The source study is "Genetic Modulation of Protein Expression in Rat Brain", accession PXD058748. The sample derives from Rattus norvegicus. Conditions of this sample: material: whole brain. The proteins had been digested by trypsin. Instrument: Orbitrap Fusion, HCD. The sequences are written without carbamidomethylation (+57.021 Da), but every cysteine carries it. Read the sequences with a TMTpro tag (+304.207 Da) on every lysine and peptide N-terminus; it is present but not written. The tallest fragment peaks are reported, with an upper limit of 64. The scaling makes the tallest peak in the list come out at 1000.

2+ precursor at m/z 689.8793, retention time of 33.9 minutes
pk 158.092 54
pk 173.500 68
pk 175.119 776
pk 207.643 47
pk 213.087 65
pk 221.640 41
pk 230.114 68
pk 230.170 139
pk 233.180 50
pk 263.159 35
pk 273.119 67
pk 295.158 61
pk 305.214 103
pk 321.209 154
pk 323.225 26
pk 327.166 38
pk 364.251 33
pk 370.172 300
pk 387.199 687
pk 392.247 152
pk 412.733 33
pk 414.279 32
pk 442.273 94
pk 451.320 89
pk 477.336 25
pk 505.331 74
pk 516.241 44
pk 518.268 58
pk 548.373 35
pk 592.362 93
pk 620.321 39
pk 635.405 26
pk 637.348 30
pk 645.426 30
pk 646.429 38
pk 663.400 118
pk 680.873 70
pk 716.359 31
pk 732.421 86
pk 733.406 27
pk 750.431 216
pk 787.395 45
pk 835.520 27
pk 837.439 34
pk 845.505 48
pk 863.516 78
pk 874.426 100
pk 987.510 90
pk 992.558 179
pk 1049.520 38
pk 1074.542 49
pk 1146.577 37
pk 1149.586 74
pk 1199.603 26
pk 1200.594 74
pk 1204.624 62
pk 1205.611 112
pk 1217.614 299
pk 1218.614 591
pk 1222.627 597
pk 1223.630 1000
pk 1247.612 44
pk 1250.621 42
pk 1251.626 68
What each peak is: {"y(1) +R": 175.12, "y(3) +PD": 387.20, "y(4) +E": 516.24, "y(6) +SL": 716.36, "y(7) +A": 787.40, "y(8) +S": 874.43, "y(9) +L": 987.51, "b(1) +S": 392.25, "b(2) +L": 505.33, "b(3) +S": 592.36, "b(4) +A": 663.40, "b(5) +S": 750.43, "b(6) +L": 863.52, "b(7) +E": 992.56, "y(1)-17": 158.09, "y(2)-17": 273.12, "y(3)-17": 370.17, "b(5)-18": 732.42, "b(6)-18": 845.51, "a(1)": 364.25, "a(2)": 477.34, "a(4)": 635.41, "a(6)": 835.52, "parent-18(2+)": 680.87, "int(PD)": 213.09, "intact tag": 305.21}
Sequences that fit:
  SLSASLEPDR, 0.99
Modified residues: only the fixed ones
Molecular formula: C52[13C]7H100N14[15N]2O21
Calculated monoisotopic mass: 1377.7424 Da
Precursor error: +1.2 ppm
Share of listed intensity explained: 45%
Backbone bonds with an ion: 8 of 9
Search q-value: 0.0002
Species: Rattus norvegicus
Residues whose order the peaks leave open: P8-D9